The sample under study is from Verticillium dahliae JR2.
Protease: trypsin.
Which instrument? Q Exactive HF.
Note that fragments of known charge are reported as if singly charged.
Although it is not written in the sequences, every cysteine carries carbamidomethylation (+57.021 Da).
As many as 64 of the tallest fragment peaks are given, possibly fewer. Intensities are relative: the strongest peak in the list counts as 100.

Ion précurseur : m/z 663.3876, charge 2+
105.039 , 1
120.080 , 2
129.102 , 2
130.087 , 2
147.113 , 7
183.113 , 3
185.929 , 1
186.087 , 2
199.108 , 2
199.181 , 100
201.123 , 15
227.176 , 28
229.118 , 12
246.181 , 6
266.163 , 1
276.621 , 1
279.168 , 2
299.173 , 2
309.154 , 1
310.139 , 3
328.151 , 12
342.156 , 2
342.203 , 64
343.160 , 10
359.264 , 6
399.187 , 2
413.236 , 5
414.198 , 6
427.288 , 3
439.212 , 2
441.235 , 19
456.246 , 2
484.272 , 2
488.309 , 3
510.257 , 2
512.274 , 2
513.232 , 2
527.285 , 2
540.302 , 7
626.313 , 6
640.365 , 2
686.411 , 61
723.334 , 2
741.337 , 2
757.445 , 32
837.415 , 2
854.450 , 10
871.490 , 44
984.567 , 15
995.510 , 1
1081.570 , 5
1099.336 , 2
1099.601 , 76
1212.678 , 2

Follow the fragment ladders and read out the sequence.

The neutral mass calculated from the precursor m/z 663.3876 and charge 2+ is 1324.761 Da.

y ladder, read from the C-terminal end, beginning with water plus a proton (19.018):
y1 147.113: +128.095 = K
y2 246.181: +99.068 = V
y3 359.264: +113.083 = L/I
y4 488.309: +129.045 = E
y6 686.411: +198.102 = tentatively P + T, order unknown
y7 757.445: +71.034 = A
y8 871.490: +114.045 = N
y9 984.567: +113.077 = L/I
y10 1099.601: +115.034 = D
y11 1212.678: +113.077 = L/I
Step from the last y ion to MH+: 113.09 = L/I

Start at 1.007 (a proton) and follow the b series from the N-terminus:
b2 227.176: +226.169 = possibly L/I + L/I
b3 342.203: +115.027 = D
b(n) 640.365: +298.162 = a stretch that the mass alone does not identify

The steps fix LLDLNA[gap 198.102]ELVK, where a mass stands for residues that they leave open. Each L may be isoleucine.

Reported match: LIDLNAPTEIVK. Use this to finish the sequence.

198.102: PT, 198.100 by calculation
The peptide's calculated mass is 1324.760 Da.

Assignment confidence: 0.99
Ion assignments:
199.18 → a2
1099.60 → y10
342.20 → b3
686.41 → y6
871.49 → y8
757.45 → y7
227.18 → b2
441.24 → int. PTEI
984.57 → y9
201.12 → int. ID-CO
328.15 → int. PTE
229.12 → int. ID
854.45 → y8-NH3
343.16 → int. DLN
147.11 → y1
540.30 → int. PTEIV
246.18 → y2
359.26 → y3
414.20 → int. DLNA
488.31 → y4
310.14 → int. PTE-H2O
1212.68 → y11
399.19 → int. APTE
640.37 → b6
130.09 → y1-NH3
129.10 → y1-H2O
456.25 → int. IDLN
299.17 → int. LNA
199.11 → int. PT
484.27 → y9-NH3++
186.09 → int. NA